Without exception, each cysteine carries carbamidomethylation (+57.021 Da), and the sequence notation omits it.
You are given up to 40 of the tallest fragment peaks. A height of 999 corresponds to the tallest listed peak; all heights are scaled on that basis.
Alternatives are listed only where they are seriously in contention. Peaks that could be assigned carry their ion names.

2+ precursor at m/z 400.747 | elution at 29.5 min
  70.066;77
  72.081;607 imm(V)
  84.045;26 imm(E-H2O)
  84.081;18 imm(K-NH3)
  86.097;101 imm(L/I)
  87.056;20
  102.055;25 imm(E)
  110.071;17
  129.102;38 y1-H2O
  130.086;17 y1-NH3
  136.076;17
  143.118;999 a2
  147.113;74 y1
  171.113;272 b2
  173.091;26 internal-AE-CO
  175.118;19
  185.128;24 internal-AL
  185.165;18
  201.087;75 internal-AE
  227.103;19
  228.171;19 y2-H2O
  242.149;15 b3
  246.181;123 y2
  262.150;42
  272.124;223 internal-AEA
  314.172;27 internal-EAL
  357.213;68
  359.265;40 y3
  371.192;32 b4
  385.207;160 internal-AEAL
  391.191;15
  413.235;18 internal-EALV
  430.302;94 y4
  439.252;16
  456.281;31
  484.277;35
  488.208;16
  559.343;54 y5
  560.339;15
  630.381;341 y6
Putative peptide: AVAEALVK, 99%
Chemical formula: C36H65N9O11
Share of listed intensity explained: 89%
Cleavages seen: 6 of 7
Species: Amycolatopsis mediterranei
Residues whose order the peaks leave open: A1-V2

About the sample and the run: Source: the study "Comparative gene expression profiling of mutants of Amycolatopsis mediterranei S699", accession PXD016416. Material from Amycolatopsis mediterranei S699 was analysed. Conditions of this sample: material: cells. The protein sample was treated with trypsin for digestion. Measurements were performed with Q Exactive as the instrument.